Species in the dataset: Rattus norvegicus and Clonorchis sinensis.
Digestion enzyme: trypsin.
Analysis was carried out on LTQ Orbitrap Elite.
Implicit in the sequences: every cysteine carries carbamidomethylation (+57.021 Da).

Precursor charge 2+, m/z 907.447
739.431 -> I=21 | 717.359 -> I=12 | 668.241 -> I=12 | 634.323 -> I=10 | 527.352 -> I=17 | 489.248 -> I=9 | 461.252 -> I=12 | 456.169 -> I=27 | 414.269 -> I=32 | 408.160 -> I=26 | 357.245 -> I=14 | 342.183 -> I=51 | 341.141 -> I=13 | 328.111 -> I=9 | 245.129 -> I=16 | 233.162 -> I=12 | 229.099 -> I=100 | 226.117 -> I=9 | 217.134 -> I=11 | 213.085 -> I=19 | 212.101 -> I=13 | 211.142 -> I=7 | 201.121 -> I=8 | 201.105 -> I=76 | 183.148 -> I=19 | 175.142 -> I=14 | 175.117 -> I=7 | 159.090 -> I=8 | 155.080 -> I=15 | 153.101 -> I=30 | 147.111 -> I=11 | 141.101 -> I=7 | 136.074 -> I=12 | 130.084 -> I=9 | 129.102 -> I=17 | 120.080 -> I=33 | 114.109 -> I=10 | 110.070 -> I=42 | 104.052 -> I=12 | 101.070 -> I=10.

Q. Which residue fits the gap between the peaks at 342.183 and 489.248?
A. Gap: 147.065 | Match: phenylalanine (F) | Residue mass: 147.068

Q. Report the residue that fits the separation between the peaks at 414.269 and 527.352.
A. The distance between the peaks is 113.083, which fits the residue mass of leucine or isoleucine (L/I), 113.084.

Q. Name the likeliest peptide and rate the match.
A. PMLFMPAGDDPDIGPIK (high)

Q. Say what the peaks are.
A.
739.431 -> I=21 y7+ | 717.359 -> I=12 unknown | 668.241 -> I=12 unknown | 634.323 -> I=10 unknown | 527.352 -> I=17 y5+ | 489.248 -> I=9 b4+ | 461.252 -> I=12 a4+ | 456.169 -> I=27 int(PAGDD) | 414.269 -> I=32 y4+ | 408.160 -> I=26 unknown | 357.245 -> I=14 y3+ | 342.183 -> I=51 b3+ | 341.141 -> I=13 int(PAGD) | 328.111 -> I=9 int(DDP) | 245.129 -> I=16 int(ML) | 233.162 -> I=12 unknown | 229.099 -> I=100 b2+ | 226.117 -> I=9 int(PAG) | 217.134 -> I=11 int(ML-CO) | 213.085 -> I=19 int(DP) | 212.101 -> I=13 unknown | 211.142 -> I=7 int(PI) | 201.121 -> I=8 unknown | 201.105 -> I=76 a2+ | 183.148 -> I=19 int(PI-CO) | 175.142 -> I=14 unknown | 175.117 -> I=7 unknown | 159.090 -> I=8 unknown | 155.080 -> I=15 int(GP) | 153.101 -> I=30 unknown | 147.111 -> I=11 y1+ | 141.101 -> I=7 unknown | 136.074 -> I=12 unknown | 130.084 -> I=9 y1-NH3+ | 129.102 -> I=17 y1-H2O+ | 120.080 -> I=33 imm F | 114.109 -> I=10 unknown | 110.070 -> I=42 unknown | 104.052 -> I=12 imm M | 101.070 -> I=10 unknown.

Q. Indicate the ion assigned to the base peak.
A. At m/z 229.099 the ion is b2+, which denotes the first 2 residues (PM), charge 1+.